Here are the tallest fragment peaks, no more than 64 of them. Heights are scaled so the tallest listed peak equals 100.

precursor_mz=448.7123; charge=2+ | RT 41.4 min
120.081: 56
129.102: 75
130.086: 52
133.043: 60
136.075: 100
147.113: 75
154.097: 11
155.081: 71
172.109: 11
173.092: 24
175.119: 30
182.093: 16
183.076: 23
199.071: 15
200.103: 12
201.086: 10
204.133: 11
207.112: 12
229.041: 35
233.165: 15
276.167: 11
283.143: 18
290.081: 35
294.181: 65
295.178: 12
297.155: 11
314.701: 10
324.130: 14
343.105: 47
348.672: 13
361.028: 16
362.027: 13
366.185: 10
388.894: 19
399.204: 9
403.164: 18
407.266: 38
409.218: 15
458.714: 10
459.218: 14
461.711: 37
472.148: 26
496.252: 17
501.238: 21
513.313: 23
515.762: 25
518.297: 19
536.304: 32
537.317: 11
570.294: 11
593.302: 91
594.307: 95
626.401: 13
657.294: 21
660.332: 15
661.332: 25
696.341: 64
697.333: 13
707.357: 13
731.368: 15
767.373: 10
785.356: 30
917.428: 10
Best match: EAC(cam)ELFK
Certainty: 0.99
Elemental formula: C39H61N9O13S
Theoretical neutral mass: 895.4110 Da
Error: -1.0 ppm
Bonds covered: 6 of 6
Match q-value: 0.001
Organism: Homo sapiens
Measured neutral mass: 895.410 Da
Stretches of unproven order: none
Fragment assignments: y1 (147.113); y1-H2O (129.102); y2 (294.181); y5 (696.341); immonium C(cam) (133.043); immonium F (120.081); y1-NH3 (130.086); b3-H2O (343.105); y3 (407.266); y4 (536.304); b4-H2O (472.148); a2 (173.092); b2-H2O (183.076); y4-H2O (518.297); int(C(cam)EL) (403.164); y5++ (348.672); y6 (767.373); b2 (201.086)

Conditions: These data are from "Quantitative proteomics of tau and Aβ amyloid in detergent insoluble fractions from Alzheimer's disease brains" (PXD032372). The sample was taken from Homo sapiens. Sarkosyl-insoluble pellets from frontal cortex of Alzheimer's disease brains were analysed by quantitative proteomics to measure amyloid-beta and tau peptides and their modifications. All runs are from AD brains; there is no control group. Conditions of this sample: material: frontal cortex; clinical group: Alzheimer's disease. Digestion was done with trypsin. Setup: Orbitrap Eclipse, HCD.